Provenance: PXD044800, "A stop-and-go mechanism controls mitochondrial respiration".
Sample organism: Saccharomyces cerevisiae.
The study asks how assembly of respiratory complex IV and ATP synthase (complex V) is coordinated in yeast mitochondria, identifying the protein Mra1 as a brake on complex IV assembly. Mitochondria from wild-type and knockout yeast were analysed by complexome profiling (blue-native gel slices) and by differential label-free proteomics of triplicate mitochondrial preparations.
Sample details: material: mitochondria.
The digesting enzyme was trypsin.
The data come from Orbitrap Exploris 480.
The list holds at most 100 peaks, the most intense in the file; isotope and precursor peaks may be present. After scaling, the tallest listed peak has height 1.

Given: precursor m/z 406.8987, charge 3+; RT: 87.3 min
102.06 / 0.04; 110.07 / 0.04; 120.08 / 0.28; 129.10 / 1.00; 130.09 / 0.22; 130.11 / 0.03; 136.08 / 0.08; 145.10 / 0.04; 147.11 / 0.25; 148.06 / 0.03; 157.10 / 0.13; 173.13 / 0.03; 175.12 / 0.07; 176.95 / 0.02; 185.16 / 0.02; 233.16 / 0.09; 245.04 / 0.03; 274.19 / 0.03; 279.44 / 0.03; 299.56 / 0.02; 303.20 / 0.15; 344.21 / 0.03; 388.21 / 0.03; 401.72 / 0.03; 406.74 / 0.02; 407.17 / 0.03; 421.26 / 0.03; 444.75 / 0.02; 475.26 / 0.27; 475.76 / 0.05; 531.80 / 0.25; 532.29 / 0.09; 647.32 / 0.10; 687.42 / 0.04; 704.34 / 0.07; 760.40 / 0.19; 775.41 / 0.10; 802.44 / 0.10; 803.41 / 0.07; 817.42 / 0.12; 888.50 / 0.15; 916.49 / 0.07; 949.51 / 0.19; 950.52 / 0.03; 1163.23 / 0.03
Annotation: 120.08 imm(F), 129.10 a2+, 130.09 y1-NH3+, 130.11 a2+ 13C, 147.11 y1+, 157.10 b2+, 303.20 y3+, 344.21 y6++, 401.72 y7++, 475.26 y8++, 475.76 y8++ 13C, 531.80 y9++, 687.42 y6+, 802.44 y7+, 888.50 a8+, 916.49 b8+, 949.51 y8+
Potential peptides:
- GVIFDRIN[+0.9840]GVK 90%
Protein: Prohibitin-1 (PHB1, P40961)
Protein positions: 38-48
Organism: Saccharomyces cerevisiae
Neutral mass: 1217.674 Da